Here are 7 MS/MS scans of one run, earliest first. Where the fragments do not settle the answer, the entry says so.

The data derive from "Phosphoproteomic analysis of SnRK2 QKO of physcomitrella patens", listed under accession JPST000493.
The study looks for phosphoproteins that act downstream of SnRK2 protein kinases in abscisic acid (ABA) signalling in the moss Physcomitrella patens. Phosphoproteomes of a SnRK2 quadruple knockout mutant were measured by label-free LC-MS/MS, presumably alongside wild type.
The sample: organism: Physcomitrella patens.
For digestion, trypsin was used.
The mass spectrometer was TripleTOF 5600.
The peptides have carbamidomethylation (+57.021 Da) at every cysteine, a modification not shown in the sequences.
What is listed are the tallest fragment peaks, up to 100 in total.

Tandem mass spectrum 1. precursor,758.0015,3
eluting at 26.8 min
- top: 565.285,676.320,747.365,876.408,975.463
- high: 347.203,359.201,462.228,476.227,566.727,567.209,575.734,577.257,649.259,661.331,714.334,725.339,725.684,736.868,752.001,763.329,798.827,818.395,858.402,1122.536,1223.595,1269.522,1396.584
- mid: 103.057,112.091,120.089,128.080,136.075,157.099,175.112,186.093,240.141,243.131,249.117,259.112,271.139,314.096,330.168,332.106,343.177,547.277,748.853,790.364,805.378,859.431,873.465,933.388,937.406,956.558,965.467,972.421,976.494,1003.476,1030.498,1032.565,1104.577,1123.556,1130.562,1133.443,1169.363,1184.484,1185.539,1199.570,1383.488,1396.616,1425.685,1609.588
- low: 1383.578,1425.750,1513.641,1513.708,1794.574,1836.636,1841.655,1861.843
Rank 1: RTTS[+79.9663]HPSSDTFVEAVDDTAR (likely, 70%) / RT[+79.9663]TSHPSSDTFVEAVDDTAR (long shot, 10%) / RTT[+79.9663]SHPSSDTFVEAVDDTAR (long shot, 5%)
The fragments leave the site open.
Assigned peaks (top candidate):
240.141,b2-H2O
314.096,int. DDT-H2O
332.106,int. DDT
347.203,y3
359.201,b3
462.228,y4
565.285,b5-H3PO4
566.727,b10-H2O++
567.209,b10-NH3++
575.734,b10++
577.257,y5
649.259,b11++
676.320,y6
714.334,b13-H3PO4++
725.339,precursor-H3PO4+++
747.365,y7
752.001,precursor-H2O+++
763.329,b13++
798.827,b14++
805.378,y15++
858.402,y8-H2O
876.408,y8
975.463,y9
1122.536,y10
1133.443,b10-NH3
1223.595,y11
1396.584,b12

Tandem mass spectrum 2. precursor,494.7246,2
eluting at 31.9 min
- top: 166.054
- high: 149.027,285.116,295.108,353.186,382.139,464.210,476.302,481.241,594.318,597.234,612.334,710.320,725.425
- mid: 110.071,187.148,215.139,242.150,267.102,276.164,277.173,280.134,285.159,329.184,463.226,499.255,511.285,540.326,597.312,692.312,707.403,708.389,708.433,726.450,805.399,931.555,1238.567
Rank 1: TLS[+79.9663]SQLIM[+15.9949] (long shot, 35%) / T[+79.9663]LSSQLIM[+15.9949] (long shot, 30%) / TLSS[+79.9663]QLIM[+15.9949] (long shot, 30%)
The fragments leave the site open.
Assigned peaks (top candidate):
166.054,y1
215.139,b2
242.150,int. QL
329.184,int. SQL
382.139,b3
499.255,b5-H3PO4
597.234,b5
612.334,b6-H3PO4
692.312,b6-H2O
710.320,b6
725.425,b7-H3PO4
805.399,b7-H2O

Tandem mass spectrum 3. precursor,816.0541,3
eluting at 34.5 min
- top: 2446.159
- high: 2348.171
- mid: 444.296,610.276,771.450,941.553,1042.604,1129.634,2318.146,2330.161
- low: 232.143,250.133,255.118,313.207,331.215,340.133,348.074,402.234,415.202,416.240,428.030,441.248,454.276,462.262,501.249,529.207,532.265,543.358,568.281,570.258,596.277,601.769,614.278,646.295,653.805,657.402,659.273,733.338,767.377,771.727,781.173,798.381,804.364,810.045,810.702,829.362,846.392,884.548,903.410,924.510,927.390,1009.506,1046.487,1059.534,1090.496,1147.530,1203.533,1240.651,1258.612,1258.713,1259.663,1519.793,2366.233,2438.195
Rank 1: RRGESSSS[+79.9663]GGFESTGLNNVIVGR (long shot, 30%) / RRGES[+79.9663]SSSGGFESTGLNNVIVGR (long shot, 25%) / RRGESS[+79.9663]SSGGFESTGLNNVIVGR (long shot, 25%) / RRGESSS[+79.9663]SGGFESTGLNNVIVGR (long shot, 20%)
The fragments leave the site open.
Assigned peaks (top candidate):
232.143,y2
313.207,b2
331.215,y3
415.202,b8-H3PO4++
441.248,int. LNNV
444.296,y4
543.358,y5
610.276,b12-H3PO4++
657.402,y6
659.273,b12++
771.450,y7
810.045,precursor-H2O+++
829.362,b16-H2O++
846.392,b17-H3PO4++
884.548,y8
903.410,b18-H3PO4++
924.510,y9-NH3
941.553,y9
1009.506,b20-H3PO4++
1042.604,y10
1090.496,b11-H3PO4
1129.634,y11
1240.651,y12-H2O
1519.793,y15
2446.159,precursor

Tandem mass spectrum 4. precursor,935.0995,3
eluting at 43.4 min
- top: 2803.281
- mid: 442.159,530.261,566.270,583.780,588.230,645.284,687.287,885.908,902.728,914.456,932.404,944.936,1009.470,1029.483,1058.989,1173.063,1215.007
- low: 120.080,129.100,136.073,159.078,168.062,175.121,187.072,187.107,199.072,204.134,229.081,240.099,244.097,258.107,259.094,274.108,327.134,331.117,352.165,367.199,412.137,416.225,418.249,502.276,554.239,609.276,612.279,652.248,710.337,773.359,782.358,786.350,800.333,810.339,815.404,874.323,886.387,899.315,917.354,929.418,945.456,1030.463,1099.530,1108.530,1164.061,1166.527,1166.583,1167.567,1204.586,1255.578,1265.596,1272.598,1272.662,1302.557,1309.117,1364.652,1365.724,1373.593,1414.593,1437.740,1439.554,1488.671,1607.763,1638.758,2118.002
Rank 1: DAGSEQVVESGHQDVVHDVAVDYYGK (near certain, 99%)
Modifications: none | Error: +1.2 ppm | Matched intensity: 62% | Residues the ladder does not order: D1-A2, S4-Q6, S10-H12, Q13-V15, G25-K26
Assigned peaks:
129.100,y1-H2O
136.073,Y immonium
159.078,a2
187.072,b2
187.107,y2-NH3
204.134,y2
244.097,b3
367.199,y3
442.159,b5-H2O
530.261,y4
583.780,y10++
588.230,b6
645.284,y5
687.287,b7
786.350,b8
815.404,y7
914.456,y8
929.418,precursor-NH3+++
944.936,y17++
1009.470,y18++
1029.483,y9
1030.463,b20++
1058.989,y19++
1099.530,y20-H2O++
1108.530,y20++
1164.061,y21-NH3++
1166.527,y10
1265.596,y11
1309.117,y24++
1607.763,y14
2803.281,precursor

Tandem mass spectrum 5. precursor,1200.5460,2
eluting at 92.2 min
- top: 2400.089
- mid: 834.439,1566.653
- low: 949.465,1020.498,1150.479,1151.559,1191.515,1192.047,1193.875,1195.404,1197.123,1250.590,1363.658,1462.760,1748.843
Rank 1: TPGTES[+79.9663]PTSVITEADPNFSIEK (toss-up, 45%) / T[+79.9663]PGTESPTSVITEADPNFSIEK (long shot, 25%) / TPGTESPTS[+79.9663]VITEADPNFSIEK (long shot, 10%)
The fragments leave the site open.
Assigned peaks (top candidate):
834.439,y7
949.465,y8
1020.498,y9
1151.559,precursor-H3PO4++
1192.047,precursor-NH3++
1250.590,y11
1363.658,y12
1462.760,y13
1566.653,b15
2400.089,precursor

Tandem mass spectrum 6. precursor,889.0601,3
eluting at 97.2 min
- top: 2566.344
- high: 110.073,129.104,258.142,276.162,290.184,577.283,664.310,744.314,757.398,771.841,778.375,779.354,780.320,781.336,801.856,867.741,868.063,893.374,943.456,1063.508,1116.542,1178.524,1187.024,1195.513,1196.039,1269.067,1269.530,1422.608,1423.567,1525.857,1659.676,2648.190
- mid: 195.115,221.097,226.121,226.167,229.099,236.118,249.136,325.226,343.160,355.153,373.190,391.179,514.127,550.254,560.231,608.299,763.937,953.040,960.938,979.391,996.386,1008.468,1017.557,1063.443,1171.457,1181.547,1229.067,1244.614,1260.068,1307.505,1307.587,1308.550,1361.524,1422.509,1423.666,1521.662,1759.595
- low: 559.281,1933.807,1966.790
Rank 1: KPVSNNGYM[+15.9949]HVDEDGIDNSSVDEK (very likely, 90%)
Modifications: oxidation on M9 | Error: -0.9 ppm | Matched intensity: 30% | Residues the ladder does not order: K1-V3, S4-H10, D12-E13, D17-N18, S20-V21, E23-K24
Assigned peaks:
110.073,H immonium
129.104,y1-H2O
258.142,y2-H2O
325.226,b3
343.160,int. IDN
391.179,y3
559.281,y5-H2O
577.283,y5
664.310,y6
801.856,b14++
893.374,y8
1063.508,y10
1178.524,y11
1195.513,b22++
1422.608,y13
1423.666,b13-CH4SO
1521.662,y14
1659.676,b15

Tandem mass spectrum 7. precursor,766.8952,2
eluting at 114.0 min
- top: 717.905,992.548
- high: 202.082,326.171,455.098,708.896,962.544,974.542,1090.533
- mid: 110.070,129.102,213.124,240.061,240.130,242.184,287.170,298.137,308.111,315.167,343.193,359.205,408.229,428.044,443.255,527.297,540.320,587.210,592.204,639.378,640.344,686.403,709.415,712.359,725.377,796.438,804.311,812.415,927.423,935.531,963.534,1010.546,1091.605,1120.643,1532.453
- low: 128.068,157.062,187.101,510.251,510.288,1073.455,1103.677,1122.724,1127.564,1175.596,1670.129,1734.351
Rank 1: SNLKPVSS[+79.9663]LPAPSR (toss-up, 55%) / SNLKPVS[+79.9663]SLPAPSR (toss-up, 45%)
The fragments leave the site open.
Assigned peaks (top candidate):
202.082,b2
287.170,a3
298.137,b3-NH3
315.167,b3
359.205,y3
443.255,b4
527.297,y5
540.320,b5
639.378,b6
717.905,precursor-H3PO4++
796.438,y8-H3PO4
992.548,y10-H3PO4
1090.533,y10
1120.643,y11-H3PO4